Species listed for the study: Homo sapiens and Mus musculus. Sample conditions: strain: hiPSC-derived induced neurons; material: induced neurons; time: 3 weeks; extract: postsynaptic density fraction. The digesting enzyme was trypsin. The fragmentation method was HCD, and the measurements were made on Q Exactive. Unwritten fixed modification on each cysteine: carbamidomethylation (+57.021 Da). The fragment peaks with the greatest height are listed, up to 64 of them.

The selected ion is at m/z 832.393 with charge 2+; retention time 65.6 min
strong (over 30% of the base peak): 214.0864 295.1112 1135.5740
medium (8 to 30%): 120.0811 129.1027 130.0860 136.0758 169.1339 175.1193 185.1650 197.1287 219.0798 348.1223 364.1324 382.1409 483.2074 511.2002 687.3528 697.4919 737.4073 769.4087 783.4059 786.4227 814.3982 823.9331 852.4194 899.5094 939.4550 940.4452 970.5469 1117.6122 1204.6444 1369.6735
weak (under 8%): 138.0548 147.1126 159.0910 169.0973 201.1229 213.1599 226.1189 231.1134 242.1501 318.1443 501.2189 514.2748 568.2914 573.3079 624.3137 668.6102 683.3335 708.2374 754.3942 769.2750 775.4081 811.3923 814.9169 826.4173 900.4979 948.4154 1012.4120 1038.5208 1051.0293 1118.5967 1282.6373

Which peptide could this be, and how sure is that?
* FM[Oxidation]SFPVSDISQAYR, near certain, 99%

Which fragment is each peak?
175.1193: y1
624.3137: y5
852.4194: y7
939.4550: y8
1038.5208: y9
1135.5740: y10
568.2914: y10^2
1282.6373: y11
1369.6735: y12
295.1112: b2
382.1409: b3
231.1134: b2-CH4SO
318.1443: b3-CH4SO
364.1324: b3-H2O
511.2002: b4-H2O
169.1339: int. PV-CO
197.1287: int. PV
201.1229: int. IS
120.0811: Imm-F
136.0758: Imm-Y

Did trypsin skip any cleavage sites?
It has none.

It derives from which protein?
Capping protein, Arp2/3 and myosin-I linker protein 3 (CARMIL3, Q8ND23, Homo sapiens), residues 629 to 642 (other genes whose proteins hold it: 1).

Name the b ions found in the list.
b2 and b3.

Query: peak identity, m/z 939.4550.
m/z 939.4550 corresponds to y8, i.e. the last 8 residues (SDISQAYR), charge 1+.